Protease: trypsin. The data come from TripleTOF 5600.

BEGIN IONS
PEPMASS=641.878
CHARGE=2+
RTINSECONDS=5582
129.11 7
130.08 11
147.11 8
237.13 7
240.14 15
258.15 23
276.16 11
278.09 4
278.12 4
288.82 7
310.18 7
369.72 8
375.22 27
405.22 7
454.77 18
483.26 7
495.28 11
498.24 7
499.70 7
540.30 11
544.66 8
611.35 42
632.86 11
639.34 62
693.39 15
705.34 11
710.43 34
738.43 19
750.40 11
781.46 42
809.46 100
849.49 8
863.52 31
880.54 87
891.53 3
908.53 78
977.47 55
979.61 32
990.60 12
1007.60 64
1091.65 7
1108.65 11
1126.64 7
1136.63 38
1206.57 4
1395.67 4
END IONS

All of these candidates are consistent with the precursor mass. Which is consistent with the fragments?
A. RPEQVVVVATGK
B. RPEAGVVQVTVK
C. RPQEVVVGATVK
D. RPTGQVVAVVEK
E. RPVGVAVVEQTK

RPTGQVVAVVEK, candidate D.

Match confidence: 0.99
Assignments: 147.11 -> y(1), 276.16 -> y(2), 375.22 -> y(3), 1126.64 -> y(11), 540.30 -> b(5), 738.43 -> b(7), 369.72 -> b(7)++, 809.46 -> b(8), 908.53 -> b(9), 454.77 -> b(9)++, 1007.60 -> b(10), 1136.63 -> b(11), 130.08 -> y(1)-NH3, 258.15 -> y(2)-H2O, 1108.65 -> y(11)-H2O, 237.13 -> b(2)-NH3, 710.43 -> a(7), 880.54 -> a(9), 632.86 -> precursor-H2O++, 483.26 -> PTGQV internal